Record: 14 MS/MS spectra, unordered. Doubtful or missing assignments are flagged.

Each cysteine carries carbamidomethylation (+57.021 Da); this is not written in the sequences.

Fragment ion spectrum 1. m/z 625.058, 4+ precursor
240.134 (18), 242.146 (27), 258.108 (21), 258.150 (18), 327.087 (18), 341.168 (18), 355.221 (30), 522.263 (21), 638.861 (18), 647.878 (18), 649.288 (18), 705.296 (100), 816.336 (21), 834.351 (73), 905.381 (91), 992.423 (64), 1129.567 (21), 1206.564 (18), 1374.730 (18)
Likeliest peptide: LQT(+79.97)LGLTQGTVVTISAEGEDEQK
How sure: 35%
Other contenders: LQTLGLT(+79.97)QGTVVTISAEGEDEQK (30%); LQTLGLTQGT(+79.97)VVTISAEGEDEQK (25%)
Fragment annotation for the first candidate:
240.134 18 ?
242.146 27 b2
258.108 21 int. EQ
258.150 18 y2-NH3
327.087 18 ?
341.168 18 ?
355.221 30 ?
522.263 21 ?
638.861 18 ?
647.878 18 ?
649.288 18 ?
705.296 100 y6
816.336 21 y7-H2O
834.351 73 y7
905.381 91 y8
992.423 64 y9
1129.567 21 ?
1206.564 18 y11
1374.730 18 b13-H2O

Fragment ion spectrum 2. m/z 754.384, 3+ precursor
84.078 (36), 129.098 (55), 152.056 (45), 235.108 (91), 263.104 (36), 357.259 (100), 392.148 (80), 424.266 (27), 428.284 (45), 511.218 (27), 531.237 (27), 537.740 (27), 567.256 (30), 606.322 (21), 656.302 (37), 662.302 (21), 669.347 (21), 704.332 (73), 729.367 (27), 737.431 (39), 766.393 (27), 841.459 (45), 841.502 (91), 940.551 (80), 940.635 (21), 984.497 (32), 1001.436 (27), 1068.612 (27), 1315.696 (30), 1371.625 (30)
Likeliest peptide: DFEAQLASTETQVGNELAPLK
How sure: 90%
Formula: C98H157N25O36; Intensity explained: 30%; Residues whose order the peaks leave open: D1-F2, A4-L6, A7-T11, V13-K21
Fragment annotation:
84.078 36 ?
129.098 55 ?
152.056 45 ?
235.108 91 a2
263.104 36 b2
357.259 100 ?
392.148 80 b3
424.266 27 ?
428.284 45 ?
511.218 27 ?
531.237 27 ?
537.740 27 ?
567.256 30 ?
606.322 21 ?
656.302 37 ?
662.302 21 ?
669.347 21 ?
704.332 73 b6
729.367 27 ?
737.431 39 ?
766.393 27 ?
841.459 45 ?
841.502 91 ?
940.551 80 y9
940.635 21 ?
984.497 32 ?
1001.436 27 ?
1068.612 27 y10
1315.696 30 ?
1371.625 30 ?

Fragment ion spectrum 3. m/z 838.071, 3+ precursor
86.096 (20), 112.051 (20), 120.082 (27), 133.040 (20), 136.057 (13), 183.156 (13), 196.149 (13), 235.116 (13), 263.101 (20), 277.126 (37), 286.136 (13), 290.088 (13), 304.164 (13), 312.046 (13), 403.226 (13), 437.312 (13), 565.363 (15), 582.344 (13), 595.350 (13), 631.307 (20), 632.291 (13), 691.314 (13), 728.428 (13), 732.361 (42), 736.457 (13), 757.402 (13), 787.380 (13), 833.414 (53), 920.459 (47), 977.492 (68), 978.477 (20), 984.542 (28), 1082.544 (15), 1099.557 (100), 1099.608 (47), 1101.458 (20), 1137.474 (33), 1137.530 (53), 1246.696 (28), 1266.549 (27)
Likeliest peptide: IPLLQNGTFDFECGSTTNNVER
How sure: 99%
Formula: C107H166N30O38S; Intensity explained: 49%; Residues whose order the peaks leave open: I1-L4, N6-F9, C13-G14, E21-R22
Fragment annotation:
86.096 20 L/I immonium
112.051 20 ?
120.082 27 F immonium
133.040 20 ?
136.057 13 ?
183.156 13 ?
196.149 13 ?
235.116 13 ?
263.101 20 int. FD
277.126 37 ?
286.136 13 ?
290.088 13 ?
304.164 13 y2
312.046 13 ?
403.226 13 y3
437.312 13 b4
565.363 15 b5
582.344 13 ?
595.350 13 ?
631.307 20 y5
632.291 13 ?
691.314 13 ?
728.428 13 ?
732.361 42 y6
736.457 13 ?
757.402 13 ?
787.380 13 ?
833.414 53 y7
920.459 47 y8
977.492 68 ?
978.477 20 ?
984.542 28 b9
1082.544 15 b10-NH3
1099.557 100 b10
1099.608 47 ?
1101.458 20 ?
1137.474 33 y10
1137.530 53 ?
1246.696 28 ?
1266.549 27 y11

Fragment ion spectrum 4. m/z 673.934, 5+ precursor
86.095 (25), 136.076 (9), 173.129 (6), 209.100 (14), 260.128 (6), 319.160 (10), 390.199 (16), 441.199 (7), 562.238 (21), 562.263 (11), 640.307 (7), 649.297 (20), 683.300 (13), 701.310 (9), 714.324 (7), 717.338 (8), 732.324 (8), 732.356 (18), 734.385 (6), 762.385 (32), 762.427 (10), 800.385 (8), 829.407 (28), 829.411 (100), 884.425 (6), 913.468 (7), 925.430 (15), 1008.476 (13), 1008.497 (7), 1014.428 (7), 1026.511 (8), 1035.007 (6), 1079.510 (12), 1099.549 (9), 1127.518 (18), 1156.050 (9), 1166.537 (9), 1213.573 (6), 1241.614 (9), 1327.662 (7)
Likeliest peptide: AHPDVELYTASIDQGLNEHGYIIPGLGDAGDK
How sure: 90%
Formula: C148H225N39O51; Intensity explained: 51%; Residues whose order the peaks leave open: A1-H2, P3-E6, T9-I12, D13-Q14, G15-Y21, G25-L26, G27-D28, G30-K32
Fragment annotation:
86.095 25 L/I immonium
136.076 9 Y immonium
173.129 6 ?
209.100 14 b2
260.128 6 ?
319.160 10 y3
390.199 16 y4
441.199 7 int. PDVE
562.238 21 y6
562.263 11 ?
640.307 7 ?
649.297 20 b6
683.300 13 ?
701.310 9 ?
714.324 7 ?
717.338 8 ?
732.324 8 ?
732.356 18 y8
734.385 6 a7
762.385 32 b7
762.427 10 ?
800.385 8 ?
829.407 28 y9
829.411 100 ?
884.425 6 ?
913.468 7 y18^2
925.430 15 b8
1008.476 13 b9-H2O
1008.497 7 ?
1014.428 7 ?
1026.511 8 ?
1035.007 6 y20^2
1079.510 12 b10-H2O
1099.549 9 ?
1127.518 18 ?
1156.050 9 b21^2
1166.537 9 b11-H2O
1213.573 6 ?
1241.614 9 ?
1327.662 7 ?

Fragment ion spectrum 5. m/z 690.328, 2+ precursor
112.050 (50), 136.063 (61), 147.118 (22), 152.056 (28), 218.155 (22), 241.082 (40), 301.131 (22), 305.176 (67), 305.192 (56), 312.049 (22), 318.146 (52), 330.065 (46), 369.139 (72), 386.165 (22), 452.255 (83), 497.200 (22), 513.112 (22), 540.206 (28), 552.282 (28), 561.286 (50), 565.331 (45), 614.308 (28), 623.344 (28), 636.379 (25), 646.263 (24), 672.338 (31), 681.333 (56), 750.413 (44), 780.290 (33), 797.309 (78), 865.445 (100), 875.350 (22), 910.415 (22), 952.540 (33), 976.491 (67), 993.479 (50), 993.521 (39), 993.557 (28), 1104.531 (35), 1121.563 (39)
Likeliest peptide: EEQQDNAIFSAK
How sure: 99%
Formula: C58H90N16O23; Intensity explained: 52%; Residues whose order the peaks leave open: S10-K12
Fragment annotation:
112.050 50 ?
136.063 61 ?
147.118 22 ?
152.056 28 ?
218.155 22 ?
241.082 40 b2-H2O
301.131 22 ?
305.176 67 y3
305.192 56 ?
312.049 22 ?
318.146 52 ?
330.065 46 ?
369.139 72 b3-H2O
386.165 22 ?
452.255 83 y4
497.200 22 b4-H2O
513.112 22 ?
540.206 28 ?
552.282 28 y10-H2O^2
561.286 50 y10^2
565.331 45 y5
614.308 28 ?
623.344 28 ?
636.379 25 y6
646.263 24 ?
672.338 31 ?
681.333 56 precursor-H2O^2
750.413 44 y7
780.290 33 ?
797.309 78 b7-H2O
865.445 100 y8
875.350 22 ?
910.415 22 ?
952.540 33 ?
976.491 67 y9-NH3
993.479 50 ?
993.521 39 ?
993.557 28 ?
1104.531 35 y10-NH3
1121.563 39 y10

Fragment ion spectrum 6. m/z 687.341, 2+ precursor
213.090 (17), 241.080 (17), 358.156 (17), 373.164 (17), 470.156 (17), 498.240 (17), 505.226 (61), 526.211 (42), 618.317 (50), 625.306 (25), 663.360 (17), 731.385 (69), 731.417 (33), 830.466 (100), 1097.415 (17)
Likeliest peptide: EEDGIVLIDQDK
How sure: 90%
Formula: C58H96N14O24; Intensity explained: 66%; Residues whose order the peaks leave open: E1-I5, D9-K12
Fragment annotation:
213.090 17 ?
241.080 17 b2-H2O
358.156 17 ?
373.164 17 ?
470.156 17 ?
498.240 17 ?
505.226 61 y4
526.211 42 b5-H2O
618.317 50 y5
625.306 25 ?
663.360 17 ?
731.385 69 y6
731.417 33 ?
830.466 100 y7
1097.415 17 ?

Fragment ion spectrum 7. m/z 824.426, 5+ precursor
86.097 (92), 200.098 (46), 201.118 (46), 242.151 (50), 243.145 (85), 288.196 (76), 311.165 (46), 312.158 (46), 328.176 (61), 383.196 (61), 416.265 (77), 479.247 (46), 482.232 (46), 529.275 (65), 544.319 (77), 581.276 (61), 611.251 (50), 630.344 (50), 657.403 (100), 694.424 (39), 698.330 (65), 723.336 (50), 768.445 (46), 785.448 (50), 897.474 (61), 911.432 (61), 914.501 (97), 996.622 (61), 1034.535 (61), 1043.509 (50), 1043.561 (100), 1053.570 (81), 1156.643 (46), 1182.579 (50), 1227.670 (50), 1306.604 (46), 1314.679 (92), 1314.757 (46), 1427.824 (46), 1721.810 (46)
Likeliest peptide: QSLEASLAETEGRYCVQLSQIQAQISALEEQLQQIR
How sure: 90%
Formula: C174H289N51O62S; Intensity explained: 45%; Residues whose order the peaks leave open: Q1-I21, Q22-I25, Q34-R36
Fragment annotation:
86.097 92 L/I immonium
200.098 46 ?
201.118 46 ?
242.151 50 int. QL
243.145 85 ?
288.196 76 ?
311.165 46 ?
312.158 46 b3-NH3
328.176 61 ?
383.196 61 ?
416.265 77 y3
479.247 46 ?
482.232 46 ?
529.275 65 ?
544.319 77 y4
581.276 61 ?
611.251 50 ?
630.344 50 ?
657.403 100 y5
694.424 39 ?
698.330 65 ?
723.336 50 ?
768.445 46 y6-NH3
785.448 50 y6
897.474 61 y7-NH3
911.432 61 b9-H2O
914.501 97 y7
996.622 61 ?
1034.535 61 ?
1043.509 50 ?
1043.561 100 y8
1053.570 81 ?
1156.643 46 y9
1182.579 50 b21^2
1227.670 50 y10
1306.604 46 ?
1314.679 92 y11
1314.757 46 ?
1427.824 46 ?
1721.810 46 ?

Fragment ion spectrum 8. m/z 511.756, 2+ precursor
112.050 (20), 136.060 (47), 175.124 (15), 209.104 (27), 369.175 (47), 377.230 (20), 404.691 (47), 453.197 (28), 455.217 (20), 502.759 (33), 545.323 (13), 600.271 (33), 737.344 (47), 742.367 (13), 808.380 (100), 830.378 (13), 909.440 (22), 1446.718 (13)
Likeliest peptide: LTAHFYDR
How sure: 99%
Formula: C47H67N13O13; Intensity explained: 61%; Residues whose order the peaks leave open: H4-R8
Fragment annotation:
112.050 20 ?
136.060 47 ?
175.124 15 ?
209.104 27 int. AH
369.175 47 y5^2
377.230 20 ?
404.691 47 y6^2
453.197 28 ?
455.217 20 y7^2
502.759 33 precursor-H2O^2
545.323 13 ?
600.271 33 ?
737.344 47 y5
742.367 13 ?
808.380 100 y6
830.378 13 ?
909.440 22 y7
1446.718 13 ?

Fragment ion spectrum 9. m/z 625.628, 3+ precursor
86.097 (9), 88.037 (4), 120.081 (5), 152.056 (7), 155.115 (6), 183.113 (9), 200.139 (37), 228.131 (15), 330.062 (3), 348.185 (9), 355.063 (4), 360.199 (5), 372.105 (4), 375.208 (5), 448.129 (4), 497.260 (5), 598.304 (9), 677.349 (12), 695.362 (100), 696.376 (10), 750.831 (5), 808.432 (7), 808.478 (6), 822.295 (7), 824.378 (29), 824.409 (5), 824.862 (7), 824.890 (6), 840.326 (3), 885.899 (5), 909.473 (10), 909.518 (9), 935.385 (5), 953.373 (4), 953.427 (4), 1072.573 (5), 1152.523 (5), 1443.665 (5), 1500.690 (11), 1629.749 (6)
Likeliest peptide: NIFGYQY(+79.97)TIPTHQGR
How sure: 75%
Other contenders: NIFGY(+79.97)QYTIPTHQGR (15%); NIFGYQYT(+79.97)IPTHQGR (5%)
Fragment annotation for the first candidate:
86.097 9 L/I immonium
88.037 4 ?
120.081 5 F immonium
152.056 7 ?
155.115 6 ?
183.113 9 ?
200.139 37 a2
228.131 15 b2
330.062 3 ?
348.185 9 y6^2
355.063 4 ?
360.199 5 y3
372.105 4 ?
375.208 5 b3
448.129 4 ?
497.260 5 y4
598.304 9 y5
677.349 12 y6-H2O
695.362 100 y6
696.376 10 ?
750.831 5 y12^2
808.432 7 y7
808.478 6 ?
822.295 7 ?
824.378 29 y13^2
824.409 5 ?
824.862 7 ?
824.890 6 ?
840.326 3 ?
885.899 5 ?
909.473 10 y8
909.518 9 ?
935.385 5 ?
953.373 4 ?
953.427 4 ?
1072.573 5 ?
1152.523 5 y9
1443.665 5 y11
1500.690 11 y12
1629.749 6 y13-H2O

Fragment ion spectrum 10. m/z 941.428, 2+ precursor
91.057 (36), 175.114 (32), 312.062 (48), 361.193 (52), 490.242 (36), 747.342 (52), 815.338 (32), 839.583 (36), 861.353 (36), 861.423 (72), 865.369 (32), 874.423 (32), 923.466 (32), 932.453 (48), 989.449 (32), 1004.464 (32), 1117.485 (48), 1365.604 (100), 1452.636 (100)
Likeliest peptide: QGMISFTQQNEQEADR
How sure: 90%
Formula: C76H120N24O30S; Intensity explained: 41%; Residues whose order the peaks leave open: Q1-I4, F6-T7, N10-R16
Fragment annotation:
91.057 36 ?
175.114 32 ?
312.062 48 ?
361.193 52 ?
490.242 36 ?
747.342 52 b7-H2O
815.338 32 ?
839.583 36 ?
861.353 36 y7
861.423 72 ?
865.369 32 ?
874.423 32 ?
923.466 32 ?
932.453 48 ?
989.449 32 ?
1004.464 32 b9-NH3
1117.485 48 y9
1365.604 100 y11
1452.636 100 y12

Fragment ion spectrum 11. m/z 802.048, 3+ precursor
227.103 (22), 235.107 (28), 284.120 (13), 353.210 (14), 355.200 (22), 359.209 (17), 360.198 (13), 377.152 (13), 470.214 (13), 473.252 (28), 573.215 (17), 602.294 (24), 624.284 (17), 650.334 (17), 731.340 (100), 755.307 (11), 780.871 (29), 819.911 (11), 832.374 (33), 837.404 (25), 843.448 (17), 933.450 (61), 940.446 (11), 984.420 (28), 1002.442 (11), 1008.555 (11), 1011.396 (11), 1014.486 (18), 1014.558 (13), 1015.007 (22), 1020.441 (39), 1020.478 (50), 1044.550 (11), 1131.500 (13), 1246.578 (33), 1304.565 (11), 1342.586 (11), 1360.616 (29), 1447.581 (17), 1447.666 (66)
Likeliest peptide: DFNPSGIILSGGPESTTEENSPR
How sure: 90%
Formula: C101H158N28O40; Intensity explained: 66%; Residues whose order the peaks leave open: D1-N3, P4-I7, P13-E14, T17-E18, S21-R23
Fragment annotation:
227.103 22 ?
235.107 28 a2
284.120 13 ?
353.210 14 ?
355.200 22 int. PSGI
359.209 17 y3
360.198 13 ?
377.152 13 b3
470.214 13 ?
473.252 28 y4
573.215 17 ?
602.294 24 y5
624.284 17 ?
650.334 17 ?
731.340 100 b7
755.307 11 ?
780.871 29 y15^2
819.911 11 ?
832.374 33 y7
837.404 25 y16^2
843.448 17 ?
933.450 61 y8
940.446 11 ?
984.420 28 ?
1002.442 11 y9-H2O
1008.555 11 ?
1011.396 11 ?
1014.486 18 y20^2
1014.558 13 ?
1015.007 22 ?
1020.441 39 ?
1020.478 50 y9
1044.550 11 b10
1131.500 13 y10-H2O
1246.578 33 y11
1304.565 11 ?
1342.586 11 y13-H2O
1360.616 29 y13
1447.581 17 ?
1447.666 66 y14

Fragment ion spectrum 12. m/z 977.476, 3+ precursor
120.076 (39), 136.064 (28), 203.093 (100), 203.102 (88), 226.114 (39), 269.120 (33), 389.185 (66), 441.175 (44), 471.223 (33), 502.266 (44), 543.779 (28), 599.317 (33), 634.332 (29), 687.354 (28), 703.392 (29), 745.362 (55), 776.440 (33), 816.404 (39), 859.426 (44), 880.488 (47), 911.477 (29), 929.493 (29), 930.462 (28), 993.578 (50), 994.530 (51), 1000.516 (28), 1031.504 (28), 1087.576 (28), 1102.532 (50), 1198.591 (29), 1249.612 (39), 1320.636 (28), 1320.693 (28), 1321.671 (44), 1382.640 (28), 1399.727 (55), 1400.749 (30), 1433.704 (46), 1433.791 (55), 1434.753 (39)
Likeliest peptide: YYNPAIHTAAFALPQYLQDALAS(+79.97)QPS
How sure: 65%
Other contenders: YYNPAIHTAAFALPQY(+79.97)LQDALASQPS (25%)
Fragment annotation for the first candidate:
120.076 39 ?
136.064 28 ?
203.093 100 ?
203.102 88 y2
226.114 39 ?
269.120 33 ?
389.185 66 int. PQY
441.175 44 b3
471.223 33 y5-H3PO4
502.266 44 int. LPQY
543.779 28 ?
599.317 33 ?
634.332 29 ?
687.354 28 ?
703.392 29 ?
745.362 55 ?
776.440 33 ?
816.404 39 ?
859.426 44 b7
880.488 47 ?
911.477 29 ?
929.493 29 ?
930.462 28 ?
993.578 50 ?
994.530 51 ?
1000.516 28 ?
1031.504 28 b9
1087.576 28 ?
1102.532 50 b10
1198.591 29 ?
1249.612 39 b11
1320.636 28 b12
1320.693 28 ?
1321.671 44 ?
1382.640 28 ?
1399.727 55 ?
1400.749 30 ?
1433.704 46 b13
1433.791 55 ?
1434.753 39 ?

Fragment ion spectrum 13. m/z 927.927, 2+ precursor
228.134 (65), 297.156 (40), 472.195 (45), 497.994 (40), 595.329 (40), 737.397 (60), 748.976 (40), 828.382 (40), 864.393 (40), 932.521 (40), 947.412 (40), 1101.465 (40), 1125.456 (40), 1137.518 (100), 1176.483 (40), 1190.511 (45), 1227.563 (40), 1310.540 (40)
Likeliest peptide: VAGAPAQAAGNNDLDNELD
How sure: 90%
Formula: C75H119N23O32; Intensity explained: 47%; Residues whose order the peaks leave open: V1-G3, A4-Q7, G10-N11, N12-D13, L14-D19
Fragment annotation:
228.134 65 b3
297.156 40 int. PAQ
472.195 45 y4-H2O
497.994 40 ?
595.329 40 b7
737.397 60 b9
748.976 40 ?
828.382 40 ?
864.393 40 ?
932.521 40 ?
947.412 40 y8
1101.465 40 ?
1125.456 40 ?
1137.518 100 b13
1176.483 40 ?
1190.511 45 ?
1227.563 40 ?
1310.540 40 ?

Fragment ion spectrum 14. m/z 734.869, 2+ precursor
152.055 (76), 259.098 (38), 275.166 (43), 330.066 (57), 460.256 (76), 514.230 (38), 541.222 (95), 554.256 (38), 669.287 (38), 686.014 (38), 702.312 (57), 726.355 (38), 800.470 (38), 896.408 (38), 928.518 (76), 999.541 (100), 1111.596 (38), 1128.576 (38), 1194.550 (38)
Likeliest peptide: DPQEAQNIINAQK
How sure: 90%
Formula: C61H101N19O23; Intensity explained: 58%; Residues whose order the peaks leave open: D1-E4, N7-I8, N10-K13
Fragment annotation:
152.055 76 ?
259.098 38 ?
275.166 43 ?
330.066 57 ?
460.256 76 y4
514.230 38 ?
541.222 95 b5
554.256 38 int. PQEAQ
669.287 38 b6
686.014 38 ?
702.312 57 ?
726.355 38 precursor-NH3^2
800.470 38 y7
896.408 38 b8
928.518 76 y8
999.541 100 y9
1111.596 38 y10-NH3
1128.576 38 ?
1194.550 38 ?

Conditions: The sample material stems from Escherichia coli. Proteins were digested with trypsin. Acquired on TripleTOF 5600.